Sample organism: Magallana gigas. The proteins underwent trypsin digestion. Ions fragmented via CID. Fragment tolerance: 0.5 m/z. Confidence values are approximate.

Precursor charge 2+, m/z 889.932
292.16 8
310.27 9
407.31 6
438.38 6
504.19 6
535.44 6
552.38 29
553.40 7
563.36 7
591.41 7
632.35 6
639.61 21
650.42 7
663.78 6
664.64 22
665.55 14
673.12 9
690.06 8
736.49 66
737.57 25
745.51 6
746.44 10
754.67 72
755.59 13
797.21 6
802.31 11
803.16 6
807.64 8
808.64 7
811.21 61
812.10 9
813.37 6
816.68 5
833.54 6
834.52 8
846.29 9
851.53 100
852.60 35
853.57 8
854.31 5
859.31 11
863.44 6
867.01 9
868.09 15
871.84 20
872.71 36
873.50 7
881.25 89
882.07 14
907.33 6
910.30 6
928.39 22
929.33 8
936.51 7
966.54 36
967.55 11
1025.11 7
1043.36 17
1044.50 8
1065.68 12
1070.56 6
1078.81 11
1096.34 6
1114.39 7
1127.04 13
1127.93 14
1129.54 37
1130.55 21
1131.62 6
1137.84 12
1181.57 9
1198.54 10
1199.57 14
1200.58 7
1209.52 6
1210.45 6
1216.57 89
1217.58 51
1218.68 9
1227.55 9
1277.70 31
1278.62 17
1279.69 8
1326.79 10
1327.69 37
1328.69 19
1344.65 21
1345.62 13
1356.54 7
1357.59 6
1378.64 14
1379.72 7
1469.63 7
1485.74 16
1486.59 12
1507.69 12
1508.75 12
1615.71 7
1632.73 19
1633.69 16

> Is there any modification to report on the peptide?
No, there is none to report.

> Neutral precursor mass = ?
A neutral mass of 1777.849 Da follows from (m/z − 1.00728) × 2.

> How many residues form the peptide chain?
15 residues long.

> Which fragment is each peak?
y2-H2O = 292.16, y2 = 310.27, a4 = 407.31, y3 = 438.38, y4 = 552.38, y4 isotope = 553.40, b5 = 563.36, b6-H2O = 632.35, b6 = 650.42, y11-H2O++ = 663.78, y11++ = 673.12, y6 = 736.49, y6 isotope = 737.57, y12++ = 754.67, y13++ = 811.21, b7 = 813.37, y7-H2O = 833.54, y7-NH3 = 834.52, y7 = 851.53, y7 isotope = 852.60, precursor-H2O++ = 881.25, b8-H2O = 910.30, b8 = 928.39, b8 isotope = 929.33, y8 = 966.54, y8 isotope = 967.55, b9 = 1043.36, b9 isotope = 1044.50, b10 = 1114.39, y9 = 1129.54, y9 isotope = 1130.55, y10-H2O = 1198.54, y10-NH3 or a11 = 1199.57, b11-H2O = 1209.52, y10 = 1216.57, y10 isotope = 1217.58, b11 = 1227.55, y11 = 1344.65, y11 isotope = 1345.62, b13 = 1469.63, y12 = 1507.69, y12 isotope = 1508.75, b14-NH3 = 1615.71, b14 = 1632.73, b14 isotope = 1633.69

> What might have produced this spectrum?
SALYQSYDDAINKYK, probability 99%

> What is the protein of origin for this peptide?
Dolichyl-diphosphooligosaccharide--protein glycosyltransferase subunit 1 (CGI_10023347, K1QWZ6), residues 484 to 498; the same sequence is also encoded elsewhere (other genes: 3).